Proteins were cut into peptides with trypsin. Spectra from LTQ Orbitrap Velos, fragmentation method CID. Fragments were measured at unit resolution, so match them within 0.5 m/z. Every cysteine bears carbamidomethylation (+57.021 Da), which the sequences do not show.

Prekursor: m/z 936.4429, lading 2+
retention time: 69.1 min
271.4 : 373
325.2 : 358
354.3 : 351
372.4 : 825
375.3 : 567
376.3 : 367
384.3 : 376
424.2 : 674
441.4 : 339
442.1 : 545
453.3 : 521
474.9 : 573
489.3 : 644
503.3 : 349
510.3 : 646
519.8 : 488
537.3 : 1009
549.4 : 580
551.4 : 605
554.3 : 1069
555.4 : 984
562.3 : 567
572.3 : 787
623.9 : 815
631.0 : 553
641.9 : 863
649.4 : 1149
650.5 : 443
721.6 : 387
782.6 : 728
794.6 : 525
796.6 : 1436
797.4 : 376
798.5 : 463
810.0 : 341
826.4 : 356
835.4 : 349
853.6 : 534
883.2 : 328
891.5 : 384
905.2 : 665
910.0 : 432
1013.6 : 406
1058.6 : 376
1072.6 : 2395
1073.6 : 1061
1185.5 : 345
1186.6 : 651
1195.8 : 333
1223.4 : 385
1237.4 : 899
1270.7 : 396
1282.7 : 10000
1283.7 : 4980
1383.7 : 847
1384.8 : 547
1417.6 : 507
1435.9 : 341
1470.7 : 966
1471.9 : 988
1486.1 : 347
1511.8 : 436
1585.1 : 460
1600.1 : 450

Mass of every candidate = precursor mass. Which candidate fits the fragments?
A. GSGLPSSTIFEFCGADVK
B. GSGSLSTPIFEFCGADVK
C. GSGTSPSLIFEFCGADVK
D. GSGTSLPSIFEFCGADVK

Option B: GSGSLSTPIFEFCGADVK.

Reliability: 99%
Fragment annotation:
649.4 y6
796.6 y7
1072.6 y9
1185.5 y10
1282.7 y11
641.9 y11++
1470.7 y13
1511.8 b15
384.3 b5-H2O
572.3 b7-H2O
782.6 b9-H2O
1058.6 b11-H2O
562.3 a7
1383.7 y12 or b13
650.5 y6 M+1
797.4 y7 M+1
1073.6 y9 M+1
1283.7 y11 M+1
1471.9 y13 M+1